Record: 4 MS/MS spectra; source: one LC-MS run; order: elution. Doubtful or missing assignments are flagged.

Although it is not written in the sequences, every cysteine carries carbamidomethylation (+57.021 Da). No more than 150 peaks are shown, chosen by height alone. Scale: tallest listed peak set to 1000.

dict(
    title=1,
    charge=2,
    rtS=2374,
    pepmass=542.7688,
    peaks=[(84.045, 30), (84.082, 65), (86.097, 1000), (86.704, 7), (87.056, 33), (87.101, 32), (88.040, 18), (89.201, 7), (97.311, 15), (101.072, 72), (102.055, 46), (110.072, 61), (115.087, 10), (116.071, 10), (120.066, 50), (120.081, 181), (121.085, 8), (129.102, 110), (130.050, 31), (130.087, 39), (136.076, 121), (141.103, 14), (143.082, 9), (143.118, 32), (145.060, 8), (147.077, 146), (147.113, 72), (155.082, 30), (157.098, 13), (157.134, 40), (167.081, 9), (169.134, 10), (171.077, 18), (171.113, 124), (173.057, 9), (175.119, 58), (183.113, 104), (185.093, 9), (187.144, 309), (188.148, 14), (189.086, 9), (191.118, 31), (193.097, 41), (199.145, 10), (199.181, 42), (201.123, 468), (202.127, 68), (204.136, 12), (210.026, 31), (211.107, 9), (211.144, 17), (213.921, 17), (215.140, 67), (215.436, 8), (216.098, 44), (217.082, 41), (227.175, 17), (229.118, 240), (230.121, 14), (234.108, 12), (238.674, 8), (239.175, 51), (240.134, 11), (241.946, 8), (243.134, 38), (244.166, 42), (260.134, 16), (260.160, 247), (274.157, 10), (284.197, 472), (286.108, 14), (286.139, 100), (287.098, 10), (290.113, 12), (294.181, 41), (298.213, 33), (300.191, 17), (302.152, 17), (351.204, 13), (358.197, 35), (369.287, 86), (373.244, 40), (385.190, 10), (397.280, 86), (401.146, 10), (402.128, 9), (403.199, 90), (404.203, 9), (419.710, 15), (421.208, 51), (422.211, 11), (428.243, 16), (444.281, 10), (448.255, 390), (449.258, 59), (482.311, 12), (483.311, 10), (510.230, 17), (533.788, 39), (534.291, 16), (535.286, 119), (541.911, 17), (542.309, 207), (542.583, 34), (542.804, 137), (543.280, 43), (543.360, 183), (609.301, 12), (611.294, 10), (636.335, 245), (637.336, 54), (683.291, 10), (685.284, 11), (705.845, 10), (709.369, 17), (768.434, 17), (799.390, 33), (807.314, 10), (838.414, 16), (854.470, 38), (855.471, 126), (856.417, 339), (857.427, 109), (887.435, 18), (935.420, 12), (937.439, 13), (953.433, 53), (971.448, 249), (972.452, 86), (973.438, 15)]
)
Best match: LDGYTSPGFK
How sure: almost certain, 99%
Intensity explained: 52%
Bond coverage: 9 of 9
Source protein: Collagen alpha-1(XII) chain (COL12A1, Q99715)
Taxon: Homo sapiens
Peak annotations: 147.113 y1 +K; 294.181 y2 +F; 351.204 y3 +G; 448.255 y4 +P; 535.286 y5 +S; 636.335 y6 +T; 799.390 y7 +Y; 856.417 y8 +G; 971.448 y9 +D; 229.118 b2 +LD; 286.139 b3 +G; 129.102 y1-H2O; 130.087 y1-NH3; 838.414 y8-H2O; 419.710 y8-H2O^2; 953.433 y9-H2O; 211.107 b2-H2O; 201.123 a2; 145.060 DG-CO internal; 155.082 PG internal; 157.098 SP-CO internal; 167.081 SP-H2O internal; 171.077 TS-H2O internal; 173.057 DG internal; 185.093 SP internal; 189.086 TS internal; 302.152 PGF internal; 84.082 K-NH3 immonium; 86.097 L/I immonium; 88.040 D immonium; 120.081 F immonium; 136.076 Y immonium; 87.101 L/I immonium isotope; 121.085 F immonium isotope; 202.127 a2 isotope; 230.121 b2 isotope; 449.258 y4 isotope; 637.336 y6 isotope; 857.427 y8 isotope; 972.452 y9 isotope

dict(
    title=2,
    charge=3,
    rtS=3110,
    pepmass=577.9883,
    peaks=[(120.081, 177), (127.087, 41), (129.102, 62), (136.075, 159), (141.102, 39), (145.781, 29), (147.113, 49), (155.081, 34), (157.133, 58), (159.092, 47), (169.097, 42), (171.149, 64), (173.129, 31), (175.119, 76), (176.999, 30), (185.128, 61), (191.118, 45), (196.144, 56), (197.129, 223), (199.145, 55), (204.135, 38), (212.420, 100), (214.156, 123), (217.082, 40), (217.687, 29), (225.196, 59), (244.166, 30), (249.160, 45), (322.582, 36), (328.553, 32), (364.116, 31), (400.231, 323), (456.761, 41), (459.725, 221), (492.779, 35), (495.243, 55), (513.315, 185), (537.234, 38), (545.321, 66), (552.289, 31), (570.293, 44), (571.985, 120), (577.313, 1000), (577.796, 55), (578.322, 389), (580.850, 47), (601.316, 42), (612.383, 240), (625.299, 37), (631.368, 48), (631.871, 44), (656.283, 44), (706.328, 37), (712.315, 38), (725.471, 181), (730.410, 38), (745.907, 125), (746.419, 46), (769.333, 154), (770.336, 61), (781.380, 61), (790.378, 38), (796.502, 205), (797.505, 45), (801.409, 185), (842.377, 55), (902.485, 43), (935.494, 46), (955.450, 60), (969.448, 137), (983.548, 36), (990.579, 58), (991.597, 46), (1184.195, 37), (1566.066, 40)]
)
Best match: QINN[+0.9840]TAVGHALVLPAGR
How sure: about even, 55%
Not ruled out: QIN[+0.9840]NTAVGHALVLPAGR (about even, 40%)
Source protein: Collagen alpha-3(VI) chain (COL6A3, P12111)
Taxon: Homo sapiens
Peak annotations for the first candidate: 175.119 y1 +R; 400.231 y4 +PAG; 513.315 y5 +L; 612.383 y6 +V; 725.471 y7 +L; 796.502 y8 +A; 990.579 y10 +GH; 545.321 y11^2 +V; 580.850 y12^2 +A; 631.368 y13^2 +T; 745.907 y15^2 +NN[+0.9840]; 625.299 b6-H2O; 781.380 b8-H2O; 459.725 b9-H2O^2; 495.243 b10-H2O^2; 601.316 b12-H2O^2; 214.156 a2; 571.985 p-H2O^3; 141.102 PA-CO internal; 157.133 AL-CO internal; 169.097 PA internal; 185.128 AL internal; 217.082 N[+0.9840]T internal; 631.871 y13^2 isotope; 797.505 y8 isotope

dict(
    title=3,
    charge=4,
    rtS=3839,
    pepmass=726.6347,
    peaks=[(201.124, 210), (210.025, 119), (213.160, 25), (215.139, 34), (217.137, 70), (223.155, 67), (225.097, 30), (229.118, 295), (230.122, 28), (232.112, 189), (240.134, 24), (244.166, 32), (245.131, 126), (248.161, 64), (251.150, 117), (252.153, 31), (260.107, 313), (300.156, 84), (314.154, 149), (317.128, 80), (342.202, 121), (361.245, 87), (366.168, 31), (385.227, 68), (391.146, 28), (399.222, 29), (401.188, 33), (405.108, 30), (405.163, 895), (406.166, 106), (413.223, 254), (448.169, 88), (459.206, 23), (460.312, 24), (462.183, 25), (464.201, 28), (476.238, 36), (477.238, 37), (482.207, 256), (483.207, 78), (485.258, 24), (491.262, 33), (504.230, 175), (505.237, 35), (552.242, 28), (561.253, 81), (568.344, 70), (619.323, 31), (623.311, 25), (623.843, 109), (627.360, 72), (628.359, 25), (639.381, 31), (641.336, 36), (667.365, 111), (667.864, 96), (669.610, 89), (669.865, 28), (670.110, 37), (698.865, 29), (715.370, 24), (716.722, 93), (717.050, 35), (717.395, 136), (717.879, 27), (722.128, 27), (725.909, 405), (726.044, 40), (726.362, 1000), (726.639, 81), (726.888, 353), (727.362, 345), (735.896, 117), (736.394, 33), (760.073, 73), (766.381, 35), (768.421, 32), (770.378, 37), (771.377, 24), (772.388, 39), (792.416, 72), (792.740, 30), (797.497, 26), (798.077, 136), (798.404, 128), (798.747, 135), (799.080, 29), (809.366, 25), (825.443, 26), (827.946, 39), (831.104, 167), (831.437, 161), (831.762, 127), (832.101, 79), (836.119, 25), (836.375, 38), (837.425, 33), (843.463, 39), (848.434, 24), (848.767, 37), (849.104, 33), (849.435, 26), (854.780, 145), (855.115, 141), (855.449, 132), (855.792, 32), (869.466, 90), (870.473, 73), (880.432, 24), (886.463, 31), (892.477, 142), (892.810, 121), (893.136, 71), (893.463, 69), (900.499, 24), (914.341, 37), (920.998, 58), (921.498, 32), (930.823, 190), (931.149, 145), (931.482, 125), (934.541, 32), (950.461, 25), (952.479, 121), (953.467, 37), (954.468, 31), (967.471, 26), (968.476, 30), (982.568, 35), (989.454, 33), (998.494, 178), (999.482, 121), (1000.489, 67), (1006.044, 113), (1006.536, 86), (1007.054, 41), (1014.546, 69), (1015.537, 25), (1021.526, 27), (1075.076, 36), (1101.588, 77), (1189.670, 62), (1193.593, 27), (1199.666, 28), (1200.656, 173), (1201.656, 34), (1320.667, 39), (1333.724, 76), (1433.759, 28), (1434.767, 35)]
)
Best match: IDLAVDEHGLWAIHSGPGTHSHLVLTK
How sure: almost certain, 99%
Intensity explained: 33%
Bond coverage: 20 of 26
Source protein: Olfactomedin-like protein 1 (OLFML1, Q6UWY5)
Taxon: Homo sapiens
Peak annotations: 248.161 y2 +TK; 361.245 y3 +L; 460.312 y4 +V; 797.497 y7 +SHL; 934.541 y8 +H; 1189.670 y11 +PGT; 623.843 y12^2 +G; 1333.724 y13 +S; 667.365 y13^2; 735.896 y14^2 +H; 827.946 y16^2 +AI; 920.998 y17^2 +W; 1006.044 y19^2 +GL; 716.722 y20^3 +H; 798.077 y22^3 +DE; 831.104 y23^3 +V; 854.780 y24^3 +A; 641.336 y24^4; 892.477 y25^3 +L; 669.610 y25^4; 930.823 y26^3 +D; 229.118 b2 +ID; 342.202 b3 +L; 950.461 b9; 1320.667 b12 +LWA; 1433.759 b13 +I; 848.434 b24^3; 201.124 a2; 722.128 p-H2O^4; 726.639 p^4; 300.156 DLA internal; 399.222 DLAV internal; 230.122 b2 isotope; 667.864 y13^2 isotope; 669.865 y25^4 isotope; 670.110 y25^4 2nd isotope; 736.394 y14^2 isotope; 798.404 y22^3 isotope; 831.437 y23^3 isotope; 848.767 b24^3 isotope; 849.104 b24^3 2nd isotope; 849.435 b24^3 3rd isotope; 855.115 y24^3 isotope; 855.449 y24^3 2nd isotope; 892.810 y25^3 isotope; 893.136 y25^3 2nd isotope; 893.463 y25^3 3rd isotope; 921.498 y17^2 isotope; 931.149 y26^3 isotope; 931.482 y26^3 2nd isotope; 1434.767 b13 isotope

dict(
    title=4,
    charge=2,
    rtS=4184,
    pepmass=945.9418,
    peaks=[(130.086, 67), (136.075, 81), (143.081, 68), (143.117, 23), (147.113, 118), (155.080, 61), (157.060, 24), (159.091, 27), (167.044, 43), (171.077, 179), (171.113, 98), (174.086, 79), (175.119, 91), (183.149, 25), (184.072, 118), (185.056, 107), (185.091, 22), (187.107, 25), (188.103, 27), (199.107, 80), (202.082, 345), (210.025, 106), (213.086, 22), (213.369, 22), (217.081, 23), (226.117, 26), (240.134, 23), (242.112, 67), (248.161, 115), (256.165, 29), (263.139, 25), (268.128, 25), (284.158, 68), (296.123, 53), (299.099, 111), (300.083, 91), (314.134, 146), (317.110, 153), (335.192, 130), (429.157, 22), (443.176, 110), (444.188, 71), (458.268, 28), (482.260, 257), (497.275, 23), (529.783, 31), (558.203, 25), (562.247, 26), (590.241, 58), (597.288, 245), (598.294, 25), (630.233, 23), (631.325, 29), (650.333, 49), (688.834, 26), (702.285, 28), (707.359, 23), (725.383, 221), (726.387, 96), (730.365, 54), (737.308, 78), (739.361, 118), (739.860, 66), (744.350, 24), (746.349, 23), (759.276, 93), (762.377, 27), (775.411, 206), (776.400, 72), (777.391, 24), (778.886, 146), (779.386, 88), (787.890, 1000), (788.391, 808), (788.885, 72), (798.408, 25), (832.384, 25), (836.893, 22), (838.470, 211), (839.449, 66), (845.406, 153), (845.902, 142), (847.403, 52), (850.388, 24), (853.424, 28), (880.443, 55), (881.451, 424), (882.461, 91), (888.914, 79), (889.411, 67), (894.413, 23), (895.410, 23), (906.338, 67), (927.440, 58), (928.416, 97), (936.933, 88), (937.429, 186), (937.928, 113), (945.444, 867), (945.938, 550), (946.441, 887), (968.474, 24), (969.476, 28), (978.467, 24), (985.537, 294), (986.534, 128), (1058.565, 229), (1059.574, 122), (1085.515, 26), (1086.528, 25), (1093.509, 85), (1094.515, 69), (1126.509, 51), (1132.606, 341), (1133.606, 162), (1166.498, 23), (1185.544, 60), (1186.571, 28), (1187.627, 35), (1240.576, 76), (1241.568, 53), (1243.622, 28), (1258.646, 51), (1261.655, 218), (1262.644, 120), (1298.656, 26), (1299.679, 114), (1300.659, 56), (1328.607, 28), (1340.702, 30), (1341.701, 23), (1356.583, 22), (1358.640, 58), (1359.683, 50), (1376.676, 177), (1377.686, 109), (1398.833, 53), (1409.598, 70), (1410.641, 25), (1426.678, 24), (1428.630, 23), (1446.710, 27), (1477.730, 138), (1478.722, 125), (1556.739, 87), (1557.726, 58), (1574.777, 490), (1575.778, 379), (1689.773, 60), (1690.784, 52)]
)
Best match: NSDPTDEFFLKDFSTK
How sure: almost certain, 99%
Intensity explained: 64%
Bond coverage: 15 of 15
Source protein: Collagen alpha-3(VI) chain (COL6A3, P12111)
Taxon: Homo sapiens
Peak annotations: 147.113 y1 +K; 248.161 y2 +T; 335.192 y3 +S; 482.260 y4 +F; 597.288 y5 +D; 725.383 y6 +K; 838.470 y7 +L; 985.537 y8 +F; 1132.606 y9 +F; 1261.655 y10 +E; 631.325 y10^2; 1376.676 y11 +D; 688.834 y11^2; 1477.730 y12 +T; 739.361 y12^2; 1574.777 y13 +P; 787.890 y13^2; 845.406 y14^2 +D; 888.914 y15^2 +S; 202.082 b2 +NS; 317.110 b3 +D; 630.233 b6 +PTD; 759.276 b7 +E; 906.338 b8 +F; 1166.498 b10 +FL; 130.086 y1-NH3; 1243.622 y10-H2O; 730.365 y12-H2O^2; 778.886 y13-H2O^2; 836.893 y14-NH3^2; 184.072 b2-H2O; 185.056 b2-NH3; 299.099 b3-H2O; 300.083 b3-NH3; 174.086 a2; 936.933 p-H2O^2; 937.429 p-NH3^2; 945.938 p^2; 171.113 PT-CO internal; 185.091 DP-CO internal; 199.107 PT internal; 213.086 DP internal; 217.081 TD internal; 296.123 DPT-H2O internal; 314.134 DPT internal; 443.176 PTDE internal; 598.294 y5 isotope; 726.387 y6 isotope; 739.860 y12^2 isotope; 779.386 y13-H2O^2 isotope; 788.391 y13^2 isotope; 845.902 y14^2 isotope; 889.411 y15^2 isotope; 937.928 p-NH3^2 isotope; 946.441 p^2 isotope; 986.534 y8 isotope; 1133.606 y9 isotope; 1377.686 y11 isotope; 1478.722 y12 isotope; 1575.778 y13 isotope

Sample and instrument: Sample from Homo sapiens. Conditions of this sample: material: lung tissue; clinical group: adjacent non-malignant lung tissue; method: nanoLC-MS/MS, Q Exactive Plus, data-dependent, label-free. Precursor fragmentation: HCD.